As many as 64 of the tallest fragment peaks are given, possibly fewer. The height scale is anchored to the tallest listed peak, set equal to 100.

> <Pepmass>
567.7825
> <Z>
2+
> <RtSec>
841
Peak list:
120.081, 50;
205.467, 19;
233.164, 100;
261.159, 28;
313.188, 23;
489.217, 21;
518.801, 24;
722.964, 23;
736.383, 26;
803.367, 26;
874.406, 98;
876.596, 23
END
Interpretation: FIAEQDFHK
Est. probability: 90%
Error: -0.1 ppm
Explained intensity: 65%
Bond coverage: 2 of 8
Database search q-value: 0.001
Organism: Eubacterium maltosivorans
Stretches of unproven order: F1-I2, E4-K9
Assignments: imm. F at 120.081 | a2 at 233.164 | b2 at 261.159 | y6 at 803.367 | y7 at 874.406

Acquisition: Sample species: Eubacterium maltosivorans. Sample conditions: material: cells; medium: basal medium with 2.5 g/L peptone and 2.5 g/L yeast extract; treatment: betaine; dose: 20 mM; time: late exponential phase. Proteins were cut into peptides with trypsin. The peptide ions were fragmented by HCD; the mass spectrometer was Orbitrap Exploris 480.